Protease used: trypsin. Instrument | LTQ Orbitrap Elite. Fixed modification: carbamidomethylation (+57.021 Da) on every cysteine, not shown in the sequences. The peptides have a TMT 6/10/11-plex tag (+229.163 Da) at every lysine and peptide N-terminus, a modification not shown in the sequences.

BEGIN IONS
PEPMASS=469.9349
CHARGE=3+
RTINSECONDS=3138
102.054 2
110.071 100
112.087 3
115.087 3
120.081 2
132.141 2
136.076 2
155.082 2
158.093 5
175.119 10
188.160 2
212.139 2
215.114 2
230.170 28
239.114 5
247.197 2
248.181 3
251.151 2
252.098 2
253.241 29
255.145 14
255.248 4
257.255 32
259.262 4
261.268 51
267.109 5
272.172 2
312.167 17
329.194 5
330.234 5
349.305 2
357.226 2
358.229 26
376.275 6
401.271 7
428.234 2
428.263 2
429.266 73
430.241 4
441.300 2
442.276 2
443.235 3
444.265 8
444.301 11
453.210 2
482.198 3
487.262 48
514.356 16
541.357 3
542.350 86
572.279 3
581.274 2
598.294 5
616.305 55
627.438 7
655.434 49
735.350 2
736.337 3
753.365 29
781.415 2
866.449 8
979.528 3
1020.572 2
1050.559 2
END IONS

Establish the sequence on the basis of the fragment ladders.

Neutral mass 1406.783 Da (precursor m/z 469.9349, 3+).

For the y series, read from the C-terminus and start from water plus a proton (19.018):
y1 175.119: +156.101 = R
y2 272.172: +97.053 = P
y3 329.194: +57.022 = G
y4 430.241: +101.047 = T
y5 487.262: +57.021 = G
y6 616.305: +129.043 = E
y7 753.365: +137.060 = H
y8 866.449: +113.084 = L/I
y9 979.528: +113.079 = L/I
y10 1050.559: +71.031 = A
From the last y ion to the whole peptide (MH+): 357.23 = Q with the terminal +229.16

b series from the N-terminal end, starting value H+ (1.007):
b1 358.229: +357.222 = Q with the terminal +229.16
b2 429.266: +71.037 = A
b3 542.350: +113.084 = L/I
b4 655.434: +113.084 = L/I

QALLHEGTGPR is the matched peptide, and its calculated mass is 1406.783 Da. These steps cannot tell L from I.

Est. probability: 99%
Fragment assignments: 102.054 imm E, 110.071 imm H, 112.087 imm R-NH3, 155.082 int(GP), 158.093 y1-NH3, 175.119 y1, 230.170 whole tag, 239.114 int(HE-CO), 251.151 int(LH), 255.145 y2-NH3, 267.109 int(HE), 272.172 y2, 312.167 y3-NH3, 329.194 y3, 330.234 a1, 358.229 b1, 401.271 a2, 429.266 b2, 430.241 y4, 487.262 y5, 514.356 a3, 542.350 b3, 598.294 y6-H2O, 616.305 y6, 627.438 a4, 655.434 b4, 735.350 y7-H2O, 736.337 y7-NH3, 753.365 y7, 866.449 y8, 979.528 y9, 1050.559 y10